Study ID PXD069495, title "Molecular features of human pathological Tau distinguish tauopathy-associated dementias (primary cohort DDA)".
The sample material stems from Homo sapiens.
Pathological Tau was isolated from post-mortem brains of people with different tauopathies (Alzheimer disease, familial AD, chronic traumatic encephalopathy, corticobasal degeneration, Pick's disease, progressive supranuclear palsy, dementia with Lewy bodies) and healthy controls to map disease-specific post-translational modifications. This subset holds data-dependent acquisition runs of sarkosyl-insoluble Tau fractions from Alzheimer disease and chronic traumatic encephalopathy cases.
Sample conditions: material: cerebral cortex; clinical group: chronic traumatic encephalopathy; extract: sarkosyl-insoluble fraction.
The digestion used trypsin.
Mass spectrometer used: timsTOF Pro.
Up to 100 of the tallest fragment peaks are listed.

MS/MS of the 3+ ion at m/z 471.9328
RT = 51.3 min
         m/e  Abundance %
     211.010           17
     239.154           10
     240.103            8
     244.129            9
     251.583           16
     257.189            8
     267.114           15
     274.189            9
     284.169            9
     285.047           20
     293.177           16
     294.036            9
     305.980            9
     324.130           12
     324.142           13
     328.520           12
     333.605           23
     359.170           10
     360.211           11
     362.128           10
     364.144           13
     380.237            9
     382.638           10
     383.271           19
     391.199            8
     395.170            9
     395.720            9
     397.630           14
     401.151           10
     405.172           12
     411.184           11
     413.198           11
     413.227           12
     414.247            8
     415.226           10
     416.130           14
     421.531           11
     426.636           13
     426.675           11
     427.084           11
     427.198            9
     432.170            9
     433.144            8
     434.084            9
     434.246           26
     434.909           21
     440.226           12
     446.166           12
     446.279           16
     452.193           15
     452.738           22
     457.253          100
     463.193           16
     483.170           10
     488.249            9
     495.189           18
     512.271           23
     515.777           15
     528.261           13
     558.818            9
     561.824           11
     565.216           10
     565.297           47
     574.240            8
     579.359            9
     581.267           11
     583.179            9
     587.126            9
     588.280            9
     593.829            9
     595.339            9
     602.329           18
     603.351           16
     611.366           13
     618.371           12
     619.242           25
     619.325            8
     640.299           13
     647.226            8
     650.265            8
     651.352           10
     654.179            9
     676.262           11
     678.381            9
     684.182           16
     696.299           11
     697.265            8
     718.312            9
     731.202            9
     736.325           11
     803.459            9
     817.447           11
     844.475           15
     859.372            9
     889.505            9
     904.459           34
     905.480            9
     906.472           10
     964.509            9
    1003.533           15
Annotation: [(457.253, "y4"), (293.177, "y5(2+) +K"), (904.459, "y8 +DGF"), (452.738, "y8(2+)"), (1003.533, "y9 +V"), (558.818, "y10(2+) +L"), (602.329, "y11(2+) +S"), (440.226, "y4-NH3")]
Best match: IPSLVDGFKPGQR
Confidence: 0.99
Modified residues: none | Molecular formula: C64H104N18O18 | Theoretical neutral mass: 1412.7776 Da | Intensity explained: 17% | Backbone bonds with an ion: 6 of 12 | From protein: DNA topoisomerase 2-beta (TOP2B, Q02880) | Protein positions: 736-748 | Precursor neutral mass: 1412.777 Da | Residues whose order the peaks leave open: I1-P2, D6-F8, P10-R13